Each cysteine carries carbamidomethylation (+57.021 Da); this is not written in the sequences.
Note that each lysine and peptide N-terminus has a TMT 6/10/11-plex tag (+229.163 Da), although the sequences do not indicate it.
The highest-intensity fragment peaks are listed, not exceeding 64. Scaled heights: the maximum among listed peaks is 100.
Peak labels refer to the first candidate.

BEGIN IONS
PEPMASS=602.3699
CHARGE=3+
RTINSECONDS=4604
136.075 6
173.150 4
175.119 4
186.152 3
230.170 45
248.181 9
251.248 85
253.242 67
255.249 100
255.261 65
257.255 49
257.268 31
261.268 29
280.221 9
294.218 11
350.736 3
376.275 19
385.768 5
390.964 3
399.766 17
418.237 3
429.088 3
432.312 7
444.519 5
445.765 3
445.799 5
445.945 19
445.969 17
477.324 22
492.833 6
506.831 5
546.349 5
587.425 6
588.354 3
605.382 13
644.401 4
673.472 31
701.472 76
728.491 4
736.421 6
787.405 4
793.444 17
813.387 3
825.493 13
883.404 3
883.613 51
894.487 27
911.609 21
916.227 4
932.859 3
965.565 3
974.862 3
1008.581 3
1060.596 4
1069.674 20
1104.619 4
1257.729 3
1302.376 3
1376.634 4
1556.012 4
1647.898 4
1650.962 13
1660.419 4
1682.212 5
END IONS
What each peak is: 376.275 = y1 +K; 477.324 = y2 +T; 605.382 = y3 +Q; 736.421 = y4 +M; 793.444 = y5 +G; 894.487 = y6 +T; 1104.619 = y8 +PI; 587.425 = b1 +K; 294.218 = b1^2+; 701.472 = b2 +N; 399.766 = b3^2+ +P; 911.609 = b4 +I; 506.831 = b5^2+ +T; 1069.674 = b6 +G; 588.354 = y3-NH3; 673.472 = a2; 883.613 = a4; 230.170 = tag ion
Possible peptides:
  KNPITGMQTK	very strong, 99%
Modified residues: only the fixed ones
Bond coverage: 9 of 9
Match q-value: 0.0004
Protein match: 5'-AMP-activated protein kinase catalytic subunit alpha-1 (A0A3Q2CI19)
Position in protein: 440-449
Protein's organism: Cyprinodon variegatus
Precursor neutral mass: 1804.088 Da
Stretches of unproven order: none

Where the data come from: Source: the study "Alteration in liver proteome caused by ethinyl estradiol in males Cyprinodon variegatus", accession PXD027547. The biological source of the sample is Cyprinodon variegatus. Recorded for this sample: run type: fraction series; material: liver; sex: male; TMT mix: 5 ethinyl estradiol 100 ng/L pools and 5 solvent control (DMSO) pools; time: 7 days exposure. The proteins had been digested by trypsin. Instrument: LTQ Orbitrap Elite.